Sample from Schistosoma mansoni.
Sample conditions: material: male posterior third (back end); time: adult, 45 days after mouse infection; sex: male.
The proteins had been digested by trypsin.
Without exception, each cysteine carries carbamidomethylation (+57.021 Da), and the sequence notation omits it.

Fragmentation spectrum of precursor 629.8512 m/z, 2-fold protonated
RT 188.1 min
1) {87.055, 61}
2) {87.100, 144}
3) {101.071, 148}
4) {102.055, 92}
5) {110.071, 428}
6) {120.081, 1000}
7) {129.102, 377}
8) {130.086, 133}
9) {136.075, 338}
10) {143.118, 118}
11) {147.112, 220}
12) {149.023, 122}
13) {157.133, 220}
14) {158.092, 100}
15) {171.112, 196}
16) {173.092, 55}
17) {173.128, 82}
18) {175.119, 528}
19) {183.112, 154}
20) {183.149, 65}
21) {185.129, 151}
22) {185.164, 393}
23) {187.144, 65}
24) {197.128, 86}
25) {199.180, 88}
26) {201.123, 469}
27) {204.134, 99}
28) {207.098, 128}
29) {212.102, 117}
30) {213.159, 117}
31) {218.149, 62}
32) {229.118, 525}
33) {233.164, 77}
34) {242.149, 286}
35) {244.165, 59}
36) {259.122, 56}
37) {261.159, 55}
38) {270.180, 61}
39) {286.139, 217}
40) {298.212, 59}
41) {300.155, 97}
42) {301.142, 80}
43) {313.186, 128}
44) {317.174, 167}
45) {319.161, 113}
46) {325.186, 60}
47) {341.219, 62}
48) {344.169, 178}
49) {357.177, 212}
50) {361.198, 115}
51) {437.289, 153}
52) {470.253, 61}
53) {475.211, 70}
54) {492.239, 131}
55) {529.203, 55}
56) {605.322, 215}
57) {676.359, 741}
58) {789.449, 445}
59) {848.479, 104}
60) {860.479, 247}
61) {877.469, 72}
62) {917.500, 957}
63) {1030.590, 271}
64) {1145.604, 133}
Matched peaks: y1 = 175.119, y2 = 361.198, y3 = 492.239, y4 = 605.322, y5 = 676.359, y6 = 789.449, y7 = 860.479, y8 = 917.500, y9 = 1030.590, y10 = 1145.604, b2 = 229.118, y1-NH3 = 158.092, y2-NH3 = 344.169, y3-NH3 = 475.211, a2 = 201.123, internal-LG-CO = 143.118, internal-AI-CO = 157.133, internal-LG = 171.112, internal-AI = 185.129, internal-LGA = 242.149, internal-DLG = 286.139, internal-IAL = 298.212, internal-GAIA = 313.186, internal-DLGA = 357.177
Call: LDLGAIALMWR (99%)
Monoisotopic mass: 1257.6904 Da; Precursor mass error: -2.0 ppm; Bond coverage: 10 of 10; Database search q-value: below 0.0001; Measured neutral mass: 1257.688 Da